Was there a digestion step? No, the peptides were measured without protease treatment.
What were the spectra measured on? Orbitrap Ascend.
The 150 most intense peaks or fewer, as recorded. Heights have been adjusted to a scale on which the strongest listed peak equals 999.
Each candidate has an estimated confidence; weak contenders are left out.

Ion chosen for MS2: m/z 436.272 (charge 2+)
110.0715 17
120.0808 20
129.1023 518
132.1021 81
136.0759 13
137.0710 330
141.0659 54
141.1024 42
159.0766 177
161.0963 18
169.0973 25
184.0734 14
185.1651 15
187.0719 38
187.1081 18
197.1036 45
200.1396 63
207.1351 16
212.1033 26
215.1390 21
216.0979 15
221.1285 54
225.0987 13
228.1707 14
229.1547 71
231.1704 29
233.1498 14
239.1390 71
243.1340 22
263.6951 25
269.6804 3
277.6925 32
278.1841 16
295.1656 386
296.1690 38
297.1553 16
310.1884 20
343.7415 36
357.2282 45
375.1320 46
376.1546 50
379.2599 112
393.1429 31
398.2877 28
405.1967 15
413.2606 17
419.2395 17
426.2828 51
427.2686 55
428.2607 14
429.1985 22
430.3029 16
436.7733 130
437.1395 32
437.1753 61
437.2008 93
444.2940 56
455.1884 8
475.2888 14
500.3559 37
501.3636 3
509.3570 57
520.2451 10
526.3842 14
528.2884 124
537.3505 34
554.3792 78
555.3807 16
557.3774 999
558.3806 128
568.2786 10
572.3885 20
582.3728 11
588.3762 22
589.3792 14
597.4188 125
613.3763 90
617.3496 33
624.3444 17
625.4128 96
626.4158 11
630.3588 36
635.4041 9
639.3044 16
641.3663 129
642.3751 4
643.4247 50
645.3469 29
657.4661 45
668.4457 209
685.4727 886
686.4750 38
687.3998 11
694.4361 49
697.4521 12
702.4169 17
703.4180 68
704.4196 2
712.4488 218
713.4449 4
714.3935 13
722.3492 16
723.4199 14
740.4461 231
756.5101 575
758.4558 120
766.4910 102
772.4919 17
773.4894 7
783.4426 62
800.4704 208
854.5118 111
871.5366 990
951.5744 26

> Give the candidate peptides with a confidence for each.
{"DAKGRIVL": "very high"}

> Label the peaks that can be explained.
132.1021 (y1), 159.0766 (a2), 187.0719 (b2), 200.1396 (AK internal), 231.1704 (y2), 297.1553 (b3-H2O), 413.2606 (AKGR internal), 426.2828 (GRIV internal), 427.2686 (precursor-H2O++), 500.3559 (y4), 501.3636 (y4 M+1), 528.2884 (b5), 557.3774 (y5), 558.3806 (y5 M+1), 624.3444 (b6-NH3), 668.4457 (y6-NH3), 685.4727 (y6), 686.4750 (y6 M+1), 712.4488 (a7), 723.4199 (b7-NH3), 740.4461 (b7), 756.5101 (y7), 871.5366 (precursor)

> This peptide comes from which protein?
Aryl hydrocarbon receptor (AHR, P35869), residues 301 to 308.

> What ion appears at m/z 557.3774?
The peak at m/z 557.3774 is y5: the last 5 residues (GRIVL), charge 1+.

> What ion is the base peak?
The ion y5 accounts for m/z 557.3774: the last 5 residues (GRIVL), charge 1+.